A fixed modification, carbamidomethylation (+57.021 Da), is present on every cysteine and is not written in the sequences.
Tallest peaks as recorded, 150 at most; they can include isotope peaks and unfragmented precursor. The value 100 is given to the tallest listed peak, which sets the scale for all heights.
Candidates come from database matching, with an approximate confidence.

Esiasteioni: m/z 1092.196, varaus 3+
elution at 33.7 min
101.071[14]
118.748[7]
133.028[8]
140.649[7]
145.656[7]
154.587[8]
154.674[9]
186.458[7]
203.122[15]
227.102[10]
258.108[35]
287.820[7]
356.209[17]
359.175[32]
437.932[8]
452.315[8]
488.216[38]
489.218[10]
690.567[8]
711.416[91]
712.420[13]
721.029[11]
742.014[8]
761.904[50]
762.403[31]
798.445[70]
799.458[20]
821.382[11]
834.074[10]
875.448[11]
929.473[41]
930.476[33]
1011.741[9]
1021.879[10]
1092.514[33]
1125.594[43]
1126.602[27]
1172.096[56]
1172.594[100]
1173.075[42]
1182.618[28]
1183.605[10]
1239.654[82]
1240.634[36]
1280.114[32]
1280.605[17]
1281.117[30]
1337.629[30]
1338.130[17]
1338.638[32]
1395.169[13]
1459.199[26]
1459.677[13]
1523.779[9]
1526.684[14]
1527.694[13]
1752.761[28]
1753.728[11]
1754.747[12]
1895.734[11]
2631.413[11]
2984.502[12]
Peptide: MVQEIDSEPRDPEPEPSVGGPVMSPPATGLR
Probability correct: 0.90
Other contenders: none close
Modifications: none | Chemical formula: C139H224N38O49S2 | Calculated mass: 3273.5646 Da | Backbone bonds with an ion: 13 of 30 | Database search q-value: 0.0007 | Order taken from the database: M1-Q3, S7-E8, P9-E13, P14-E15, P16-V18, P21-V22, P25-R31
Interpreted peaks:
711.42: y7
356.21: y7^2
798.45: y8 +S
929.47: y9 +M
1125.59: y11 +PV
1182.62: y12 +G
1239.65: y13 +G
761.90: y16^2 +PSV
1172.10: y23^2
1280.11: y25^2 +SE
1337.63: y26^2 +D
359.18: b3 +MVQ
488.22: b4 +E
1526.68: b13
1752.76: b15 +PE
203.12: a2
227.10: internal EP
258.11: internal QE
101.07: imm(Q)
489.22: b4 isotope
712.42: y7 isotope
762.40: y16^2 isotope
930.48: y9 isotope
1126.60: y11 isotope
1172.59: y23^2 isotope
1280.61: y25^2 isotope
1281.12: y25^2 2nd isotope
1338.13: y26^2 isotope
1338.64: y26^2 2nd isotope
1527.69: b13 isotope

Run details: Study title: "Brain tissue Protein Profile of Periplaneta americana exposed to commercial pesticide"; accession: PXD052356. Sampled organism(s): Periplaneta americana. Digestion: trypsin. MS/MS on Q Exactive, fragmentation by HCD.